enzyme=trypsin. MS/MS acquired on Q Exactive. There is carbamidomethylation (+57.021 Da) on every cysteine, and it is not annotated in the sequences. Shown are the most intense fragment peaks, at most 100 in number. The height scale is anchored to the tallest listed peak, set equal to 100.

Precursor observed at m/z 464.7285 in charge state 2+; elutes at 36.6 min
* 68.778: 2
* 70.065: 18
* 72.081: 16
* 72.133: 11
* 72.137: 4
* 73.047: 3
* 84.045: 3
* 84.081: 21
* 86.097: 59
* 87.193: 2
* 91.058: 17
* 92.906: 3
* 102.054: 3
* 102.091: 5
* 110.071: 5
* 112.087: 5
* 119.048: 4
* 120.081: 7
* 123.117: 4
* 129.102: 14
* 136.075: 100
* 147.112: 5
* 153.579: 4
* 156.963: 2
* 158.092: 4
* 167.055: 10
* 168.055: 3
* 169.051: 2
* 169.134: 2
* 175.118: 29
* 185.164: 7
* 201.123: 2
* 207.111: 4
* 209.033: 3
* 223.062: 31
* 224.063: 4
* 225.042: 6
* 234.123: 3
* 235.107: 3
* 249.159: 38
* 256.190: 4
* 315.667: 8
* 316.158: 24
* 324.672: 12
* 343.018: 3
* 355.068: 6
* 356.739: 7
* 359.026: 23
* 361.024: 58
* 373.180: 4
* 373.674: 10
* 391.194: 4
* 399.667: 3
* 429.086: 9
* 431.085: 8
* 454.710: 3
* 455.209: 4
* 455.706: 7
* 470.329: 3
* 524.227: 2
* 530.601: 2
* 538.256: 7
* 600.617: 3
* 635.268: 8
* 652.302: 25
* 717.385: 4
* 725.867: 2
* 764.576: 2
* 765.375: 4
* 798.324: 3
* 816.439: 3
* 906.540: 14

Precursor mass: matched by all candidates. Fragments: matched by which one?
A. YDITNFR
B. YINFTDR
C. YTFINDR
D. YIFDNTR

B = YINFTDR. Count the b and y ions that match: 2 for A, 5 for B, 2 for C and 3 for D.

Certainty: 99%
Ion assignments: 86.097 L/I immonium, 112.087 R-NH3 immonium, 120.081 F immonium, 136.075 Y immonium, 158.092 y(1)-NH3, 175.118 y(1), 249.159 a(2), 373.180 b(3)-H2O, 391.194 b(3), 538.256 b(4), 635.268 y(5)-NH3, 652.302 y(5), 765.375 y(6)